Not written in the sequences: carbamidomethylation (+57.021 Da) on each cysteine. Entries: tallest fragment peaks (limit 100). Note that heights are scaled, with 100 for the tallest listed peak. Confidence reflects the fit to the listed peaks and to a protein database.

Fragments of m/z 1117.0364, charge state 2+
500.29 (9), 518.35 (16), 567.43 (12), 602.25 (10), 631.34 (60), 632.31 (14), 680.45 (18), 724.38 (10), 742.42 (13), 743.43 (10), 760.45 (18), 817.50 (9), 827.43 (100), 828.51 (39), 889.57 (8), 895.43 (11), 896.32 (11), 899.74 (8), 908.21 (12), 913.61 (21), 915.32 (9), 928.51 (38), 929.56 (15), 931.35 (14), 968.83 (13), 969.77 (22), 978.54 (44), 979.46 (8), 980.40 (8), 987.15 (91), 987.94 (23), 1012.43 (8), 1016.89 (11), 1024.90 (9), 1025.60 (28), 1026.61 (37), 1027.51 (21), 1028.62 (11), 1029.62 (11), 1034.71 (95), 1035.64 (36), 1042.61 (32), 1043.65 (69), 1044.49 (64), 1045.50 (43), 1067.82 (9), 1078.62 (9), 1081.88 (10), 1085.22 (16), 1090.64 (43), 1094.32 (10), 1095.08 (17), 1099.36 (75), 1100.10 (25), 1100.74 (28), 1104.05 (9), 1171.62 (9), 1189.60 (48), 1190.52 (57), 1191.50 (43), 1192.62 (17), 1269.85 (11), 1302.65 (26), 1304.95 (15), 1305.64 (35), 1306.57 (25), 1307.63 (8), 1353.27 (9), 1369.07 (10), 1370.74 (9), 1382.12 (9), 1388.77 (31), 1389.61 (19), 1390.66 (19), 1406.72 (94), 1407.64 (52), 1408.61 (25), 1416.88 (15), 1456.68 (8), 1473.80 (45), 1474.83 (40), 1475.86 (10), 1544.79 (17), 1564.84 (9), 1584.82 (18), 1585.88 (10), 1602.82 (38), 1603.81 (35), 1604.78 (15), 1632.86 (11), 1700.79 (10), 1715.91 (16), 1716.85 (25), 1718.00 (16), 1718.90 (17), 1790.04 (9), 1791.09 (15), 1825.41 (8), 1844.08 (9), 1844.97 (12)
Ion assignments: 518.35 -> y4, 631.34 -> y5, 827.43 -> y7, 928.51 -> y8, 1042.61 -> y9, 1189.60 -> y10, 1302.65 -> y11, 1473.80 -> y13, 1544.79 -> y14, 602.25 -> b7, 760.45 -> b9, 817.50 -> b10, 931.35 -> b11, 1305.64 -> b14, 1406.72 -> b15, 1602.82 -> b17, 1715.91 -> b18, 500.29 -> y4-18, 1171.62 -> y10-18, 1456.68 -> y13-17, 1700.79 -> y16-18, 742.42 -> b9-18, 1584.82 -> b17-18, 632.31 -> y5 iso1, 828.51 -> y7 iso1, 929.56 -> y8 iso1, 1306.57 -> b14 iso1, 1407.64 -> b15 iso1, 1474.83 -> y13 iso1, 1585.88 -> b17-18 iso1, 1603.81 -> b17 iso1
Possible sequences:
- ASPSTASSAGNIM(+15.99)NTPVLQELE, firm, 99%
Mods: oxidation on M13
Elemental formula: C92H153N25O37S
Calculated mass: 2232.0580 Da
Bonds covered: 11 of 21
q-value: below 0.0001
Neutral mass: 2232.058 Da
Order not fixed by the main ion series: A1-S7, P16-V17, Q19-E22

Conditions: This one is from Magallana gigas. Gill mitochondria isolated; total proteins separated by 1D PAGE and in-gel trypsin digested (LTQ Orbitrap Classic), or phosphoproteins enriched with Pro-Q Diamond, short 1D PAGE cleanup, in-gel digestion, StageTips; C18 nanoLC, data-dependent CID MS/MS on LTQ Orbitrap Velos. Sample conditions: material: gill mitochondria; extract: phosphoprotein-enriched mitochondrial proteins. Digestion enzyme: trypsin. Fragment masses are of low resolution, good to about 0.5 m/z.